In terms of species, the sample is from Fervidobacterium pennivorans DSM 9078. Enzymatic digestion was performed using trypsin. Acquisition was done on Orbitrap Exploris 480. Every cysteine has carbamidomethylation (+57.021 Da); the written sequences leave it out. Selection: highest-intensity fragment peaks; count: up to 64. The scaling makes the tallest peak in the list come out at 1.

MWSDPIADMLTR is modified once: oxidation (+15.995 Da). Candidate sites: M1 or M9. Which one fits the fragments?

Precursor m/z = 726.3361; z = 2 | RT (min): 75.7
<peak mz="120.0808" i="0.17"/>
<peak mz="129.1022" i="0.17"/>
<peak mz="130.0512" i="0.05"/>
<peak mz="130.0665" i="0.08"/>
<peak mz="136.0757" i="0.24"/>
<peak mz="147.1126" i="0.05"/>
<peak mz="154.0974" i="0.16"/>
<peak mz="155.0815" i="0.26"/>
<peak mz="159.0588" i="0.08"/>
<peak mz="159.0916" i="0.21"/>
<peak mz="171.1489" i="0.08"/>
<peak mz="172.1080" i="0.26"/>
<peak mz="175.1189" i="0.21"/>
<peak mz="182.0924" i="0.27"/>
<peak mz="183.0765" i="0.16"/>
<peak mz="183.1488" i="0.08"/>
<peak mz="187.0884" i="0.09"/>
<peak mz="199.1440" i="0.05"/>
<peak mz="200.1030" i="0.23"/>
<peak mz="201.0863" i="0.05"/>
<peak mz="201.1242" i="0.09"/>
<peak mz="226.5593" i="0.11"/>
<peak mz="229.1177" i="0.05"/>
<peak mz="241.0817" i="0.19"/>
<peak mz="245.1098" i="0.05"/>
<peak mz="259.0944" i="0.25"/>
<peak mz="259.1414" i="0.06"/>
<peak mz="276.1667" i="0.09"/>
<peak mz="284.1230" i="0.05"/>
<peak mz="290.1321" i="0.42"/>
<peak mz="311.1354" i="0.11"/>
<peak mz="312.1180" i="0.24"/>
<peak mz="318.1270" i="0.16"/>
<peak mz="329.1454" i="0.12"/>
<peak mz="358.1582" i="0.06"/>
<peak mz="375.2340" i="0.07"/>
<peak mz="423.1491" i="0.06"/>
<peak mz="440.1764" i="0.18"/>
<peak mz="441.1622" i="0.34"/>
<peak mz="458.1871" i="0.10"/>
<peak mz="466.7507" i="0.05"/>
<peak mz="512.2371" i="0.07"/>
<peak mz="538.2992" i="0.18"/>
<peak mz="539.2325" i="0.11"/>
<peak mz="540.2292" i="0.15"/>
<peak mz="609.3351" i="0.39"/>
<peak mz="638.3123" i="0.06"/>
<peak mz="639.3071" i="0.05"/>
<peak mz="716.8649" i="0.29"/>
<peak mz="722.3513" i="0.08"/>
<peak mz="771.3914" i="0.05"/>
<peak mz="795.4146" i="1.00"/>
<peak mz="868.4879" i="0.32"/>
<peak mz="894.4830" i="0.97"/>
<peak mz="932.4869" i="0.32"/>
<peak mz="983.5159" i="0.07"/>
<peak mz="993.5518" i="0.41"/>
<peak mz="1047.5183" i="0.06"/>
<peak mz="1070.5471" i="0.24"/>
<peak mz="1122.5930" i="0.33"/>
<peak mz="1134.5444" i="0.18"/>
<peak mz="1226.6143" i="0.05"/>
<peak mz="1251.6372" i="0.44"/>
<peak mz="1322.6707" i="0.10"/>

So it is M9: MWSDPIADM(ox)LTR. The ion evidence from b2+ at 318.1270, y8+ at 932.4869 and y10+ at 1134.5444 matches a modified M9 and not a modification on M1.

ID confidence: 99%
Ions assigned:
- immonium W, 159.0916
- y1+, 175.1189
- y2-NH3+, 259.1414
- y2+, 276.1667
- a2+, 290.1321
- b2+, 318.1270
- y8++, 466.7507
- y6+, 722.3513
- y8-CH4SO+, 868.4879
- y8+, 932.4869
- y9-CH4SO+, 983.5159
- y9+, 1047.5183
- y10-CH4SO+, 1070.5471
- y10+, 1134.5444
Further peaks fit a co-eluting peptide: QAEEVVWAYVTR, 2+, precursor 725.87. Ions: b2+ 200.1030, b3+ 329.1454, y3+ 375.2340, b4+ 458.1871, y4+ 538.2992, y5+ 609.3351, y6+ 795.4146, y7+ 894.4830, y8+ 993.5518, y9+ 1122.5930, y10+ 1251.6372, y11+ 1322.6707